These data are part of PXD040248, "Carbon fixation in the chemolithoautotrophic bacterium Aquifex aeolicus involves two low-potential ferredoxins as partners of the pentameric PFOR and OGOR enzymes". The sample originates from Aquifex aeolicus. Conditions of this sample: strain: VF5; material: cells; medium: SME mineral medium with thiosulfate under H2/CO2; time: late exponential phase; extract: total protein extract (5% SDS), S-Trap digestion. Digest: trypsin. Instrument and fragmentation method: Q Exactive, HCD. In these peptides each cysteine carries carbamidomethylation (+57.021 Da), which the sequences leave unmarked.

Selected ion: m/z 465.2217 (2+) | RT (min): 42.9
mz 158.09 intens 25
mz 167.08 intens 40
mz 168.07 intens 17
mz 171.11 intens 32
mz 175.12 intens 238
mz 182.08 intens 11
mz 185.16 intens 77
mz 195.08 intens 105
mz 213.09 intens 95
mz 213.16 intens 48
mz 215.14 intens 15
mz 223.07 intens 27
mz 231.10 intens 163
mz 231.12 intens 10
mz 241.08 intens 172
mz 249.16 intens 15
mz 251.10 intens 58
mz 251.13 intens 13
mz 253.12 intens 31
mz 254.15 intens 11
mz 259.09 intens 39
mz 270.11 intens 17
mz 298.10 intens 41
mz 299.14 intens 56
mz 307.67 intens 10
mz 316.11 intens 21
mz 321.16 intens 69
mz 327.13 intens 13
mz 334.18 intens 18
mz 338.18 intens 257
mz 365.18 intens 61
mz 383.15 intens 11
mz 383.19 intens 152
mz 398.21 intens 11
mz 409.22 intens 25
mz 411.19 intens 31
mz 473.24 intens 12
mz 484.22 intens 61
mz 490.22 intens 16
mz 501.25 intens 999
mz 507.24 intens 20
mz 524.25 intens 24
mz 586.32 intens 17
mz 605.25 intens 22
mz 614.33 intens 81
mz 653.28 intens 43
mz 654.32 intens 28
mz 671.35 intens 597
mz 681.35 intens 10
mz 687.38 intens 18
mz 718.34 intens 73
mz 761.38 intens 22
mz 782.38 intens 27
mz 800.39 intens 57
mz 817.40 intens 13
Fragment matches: y1 175.12 | y2 338.18 | y3 501.25 | y4 614.33 | y4^2 307.67 | y5 671.35 | y6 800.39 | b2 259.09 | b3 316.11 | y1-NH3 158.09 | y2-NH3 321.16 | y3-NH3 484.22 | y6-H2O 782.38 | b2-H2O 241.08 | b3-H2O 298.10 | b4-H2O 411.19 | a2 231.10 | internal GI 171.11 | internal YY-CO 299.14 | internal YY 327.13 | internal GIY 334.18
Top hit: EEGIYYR, firm
Mods: none
Elemental formula: C42H60N10O14
Calculated monoisotopic mass: 928.4290 Da
Bonds covered: 6 of 6
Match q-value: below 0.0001
Taxon: Aquifex aeolicus
Residues the ladder does not order: none